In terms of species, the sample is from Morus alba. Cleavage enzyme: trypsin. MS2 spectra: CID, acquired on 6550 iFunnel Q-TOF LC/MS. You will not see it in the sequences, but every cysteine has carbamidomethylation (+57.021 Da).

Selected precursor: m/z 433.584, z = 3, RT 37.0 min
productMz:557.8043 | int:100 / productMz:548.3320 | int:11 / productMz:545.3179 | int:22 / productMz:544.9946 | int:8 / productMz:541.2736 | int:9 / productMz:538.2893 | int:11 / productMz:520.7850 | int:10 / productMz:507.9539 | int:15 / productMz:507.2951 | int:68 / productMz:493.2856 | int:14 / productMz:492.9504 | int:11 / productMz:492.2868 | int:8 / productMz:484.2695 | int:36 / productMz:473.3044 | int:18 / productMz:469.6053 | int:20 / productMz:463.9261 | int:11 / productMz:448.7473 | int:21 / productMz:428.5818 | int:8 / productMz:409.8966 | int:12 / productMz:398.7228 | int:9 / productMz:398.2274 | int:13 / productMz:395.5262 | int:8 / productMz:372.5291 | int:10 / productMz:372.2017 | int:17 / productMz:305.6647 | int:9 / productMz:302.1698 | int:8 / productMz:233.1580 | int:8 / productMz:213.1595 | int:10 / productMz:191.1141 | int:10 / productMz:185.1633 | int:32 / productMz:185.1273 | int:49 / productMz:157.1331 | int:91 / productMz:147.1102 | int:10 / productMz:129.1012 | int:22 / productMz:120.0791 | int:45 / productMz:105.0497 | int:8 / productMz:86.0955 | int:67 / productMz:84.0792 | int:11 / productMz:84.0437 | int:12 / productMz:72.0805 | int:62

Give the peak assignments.
84.0437 [immonium Q-NH3], 84.0792 [immonium K-NH3], 86.0955 [immonium L/I], 120.0791 [immonium F], 129.1012 [y1-H2O], 147.1102 [y1], 157.1331 [a2], 185.1273 [b2], 372.2017 [y11^3+], 398.2274 [y8^2+], 409.8966 [y12^3+], 448.7473 [y9^2+], 473.3044 [y5], 484.2695 [y10^2+], 557.8043 [y11^2+]

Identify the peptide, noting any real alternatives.
ALFATGHQALAAK (prob. 90%)